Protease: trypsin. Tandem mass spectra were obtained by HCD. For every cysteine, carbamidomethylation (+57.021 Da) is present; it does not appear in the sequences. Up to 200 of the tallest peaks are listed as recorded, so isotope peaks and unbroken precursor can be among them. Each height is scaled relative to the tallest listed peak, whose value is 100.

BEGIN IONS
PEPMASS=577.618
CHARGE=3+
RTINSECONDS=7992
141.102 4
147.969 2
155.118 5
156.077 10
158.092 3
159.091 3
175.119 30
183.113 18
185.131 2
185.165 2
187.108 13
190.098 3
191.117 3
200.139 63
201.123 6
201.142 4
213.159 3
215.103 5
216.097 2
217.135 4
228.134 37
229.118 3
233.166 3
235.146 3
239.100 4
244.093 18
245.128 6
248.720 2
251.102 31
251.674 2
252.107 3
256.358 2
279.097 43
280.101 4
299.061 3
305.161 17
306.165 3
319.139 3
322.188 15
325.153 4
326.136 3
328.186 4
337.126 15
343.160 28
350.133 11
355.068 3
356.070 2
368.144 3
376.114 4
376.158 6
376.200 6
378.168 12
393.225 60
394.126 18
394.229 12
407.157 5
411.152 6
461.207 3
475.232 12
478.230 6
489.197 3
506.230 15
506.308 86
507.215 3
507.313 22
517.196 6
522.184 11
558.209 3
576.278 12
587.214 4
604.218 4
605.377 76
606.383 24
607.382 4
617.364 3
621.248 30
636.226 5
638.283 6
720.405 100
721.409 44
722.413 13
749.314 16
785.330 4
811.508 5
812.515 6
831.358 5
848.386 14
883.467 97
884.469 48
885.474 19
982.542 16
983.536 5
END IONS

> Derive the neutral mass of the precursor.
It is 1729.832 Da, since (m/z − 1.00728) × 3 gives that value.

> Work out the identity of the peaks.
175.119 y1 +R
322.188 y2 +F
393.225 y3 +A
506.308 y4 +L
605.377 y5 +V
720.405 y6 +D
883.467 y7 +Y
982.542 y8 +V
228.134 b2 +NI
343.160 b3 +D
506.230 b4 +Y
621.248 b5 +D
749.314 b6 +Q
848.386 b7 +V
158.092 y1-NH3
305.161 y2-NH3
376.200 y3-NH3
325.153 b3-H2O
326.136 b3-NH3
489.197 b4-NH3
831.358 b7-NH3
200.139 a2
478.230 a4
185.131 int. LA
185.165 int. VL-CO
187.108 int. DV-CO
201.123 int. ID-CO
213.159 int. VL
215.103 int. DV
216.097 int. DQ-CO
229.118 int. ID
244.093 int. DQ
251.102 int. DY-CO
279.097 int. DY
328.186 int. DVL
378.168 int. VYD
394.126 int. DYD
407.157 int. YDQ
522.184 int. DYDQ
201.142 a2 13C
252.107 int. DY-CO 13C
280.101 int. DY 13C
306.165 y2-NH3 13C
394.229 y3 13C
507.313 y4 13C
606.383 y5 13C
607.382 y5 13C2
721.409 y6 13C
722.413 y6 13C2
884.469 y7 13C
885.474 y7 13C2

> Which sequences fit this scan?
1. NIDYDQVYDVLAFR (prob. 0.99)

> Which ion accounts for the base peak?
The signal at m/z 720.405 is annotated y6: the last 6 residues (DVLAFR), charge 1+.

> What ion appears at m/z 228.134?
The signal at m/z 228.134 is annotated b2: the first 2 residues (NI), charge 1+.

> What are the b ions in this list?
b2, b3, b4, b5, b6 and b7.